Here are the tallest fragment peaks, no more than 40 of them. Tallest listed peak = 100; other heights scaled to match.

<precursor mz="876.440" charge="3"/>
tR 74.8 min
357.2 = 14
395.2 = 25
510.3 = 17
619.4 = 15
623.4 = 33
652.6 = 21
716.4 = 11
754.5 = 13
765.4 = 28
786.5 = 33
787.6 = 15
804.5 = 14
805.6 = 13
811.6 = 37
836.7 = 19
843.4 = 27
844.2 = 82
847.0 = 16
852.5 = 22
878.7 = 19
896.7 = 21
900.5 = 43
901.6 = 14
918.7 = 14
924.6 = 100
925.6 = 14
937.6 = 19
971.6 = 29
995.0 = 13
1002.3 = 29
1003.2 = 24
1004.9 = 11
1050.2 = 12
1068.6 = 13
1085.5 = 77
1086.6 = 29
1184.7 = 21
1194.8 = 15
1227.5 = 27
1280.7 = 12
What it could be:
1. (fo)-VLLSAIEGIPGSDYVNANYIDGYR [55%]
2. VLLS(fo)AIEGIPGSDYVNANYIDGYR [25%]
These differ only in where the modification sits.
Measured neutral mass: 2626.298 Da
Peak assignments (best match): y3 (395.2); y4 (510.3); y5 (623.4); y6 (786.5); y7 (900.5); y8 (971.6); y9 (1085.5); y10 (1184.7); y15++ (852.5); y17++ (937.6); y18++ (1002.3); b7 (754.5); b8 (811.6); b9 (924.6); b13 (1280.7); b23++ (1227.5); y9-NH3 (1068.6); a9 (896.7); y6 iso1 (787.6); y7 iso1 (901.6); b9 iso1 (925.6); y9 iso1 (1086.6)

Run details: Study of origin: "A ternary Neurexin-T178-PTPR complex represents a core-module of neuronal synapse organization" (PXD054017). Species listed for the study: Mus musculus and Rattus norvegicus. Sample details: material: brain membrane fraction; treatment: affinity purification with anti-NRX1-3; method: Orbitrap Elite, CID top10. Proteins were cut into peptides with trypsin. The data were collected using CID fragmentation. Fragment m/z values are accurate only to about 0.5.